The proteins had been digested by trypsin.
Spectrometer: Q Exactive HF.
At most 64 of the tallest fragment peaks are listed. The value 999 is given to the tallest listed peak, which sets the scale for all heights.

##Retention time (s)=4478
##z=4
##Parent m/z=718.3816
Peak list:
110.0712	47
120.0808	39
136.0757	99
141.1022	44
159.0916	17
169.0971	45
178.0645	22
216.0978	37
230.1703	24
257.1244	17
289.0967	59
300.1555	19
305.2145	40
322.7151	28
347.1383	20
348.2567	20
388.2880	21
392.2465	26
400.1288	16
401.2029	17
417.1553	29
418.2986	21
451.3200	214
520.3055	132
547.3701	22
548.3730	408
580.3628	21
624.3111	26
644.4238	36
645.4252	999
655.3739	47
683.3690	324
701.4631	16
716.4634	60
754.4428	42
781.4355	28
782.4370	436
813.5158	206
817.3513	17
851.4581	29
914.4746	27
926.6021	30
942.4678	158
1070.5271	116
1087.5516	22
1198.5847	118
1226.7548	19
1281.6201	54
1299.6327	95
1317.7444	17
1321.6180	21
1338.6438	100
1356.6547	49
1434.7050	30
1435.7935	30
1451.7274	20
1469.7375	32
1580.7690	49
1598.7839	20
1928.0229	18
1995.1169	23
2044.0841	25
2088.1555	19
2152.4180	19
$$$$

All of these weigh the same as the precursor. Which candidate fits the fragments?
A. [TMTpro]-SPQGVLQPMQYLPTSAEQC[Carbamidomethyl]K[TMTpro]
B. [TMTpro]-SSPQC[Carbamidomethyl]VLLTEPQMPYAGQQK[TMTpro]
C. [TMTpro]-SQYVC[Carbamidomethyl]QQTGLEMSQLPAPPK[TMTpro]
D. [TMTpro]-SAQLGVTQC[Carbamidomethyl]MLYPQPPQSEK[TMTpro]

C, namely [TMTpro]-SQYVC[Carbamidomethyl]QQTGLEMSQLPAPPK[TMTpro]. Tally of matched b and y ions: 2 for A, 2 for B, 17 for C and 3 for D.

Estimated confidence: almost certain
Peak annotations: y3 (645.4252), b4 (782.4370), y2 (548.3730), b3 (683.3690), y1 (451.3200), y5 (813.5158), b5 (942.4678), b2 (520.3055), b7 (1198.5847), b6 (1070.5271), b9-H2O (1338.6438), immonium Y (136.0757), b8 (1299.6327), y4 (716.4634), int C[Carbamidomethyl]Q (289.0967), b8-H2O (1281.6201), b11-H2O (1580.7690), b9 (1356.6547), a3 (655.3739), int PA (169.0971), int PA-CO (141.1022), a4 (754.4428), whole tag (305.2145), int SQ (216.0978), b10 (1469.7375), y6 (926.6021), int C[Carbamidomethyl]QQ (417.1553), a5 (914.4746), b1 (392.2465), b11 (1598.7839), int MSQ (347.1383), b10-H2O (1451.7274), int GLE (300.1555), int QQ (257.1244), int TGLE (401.2029)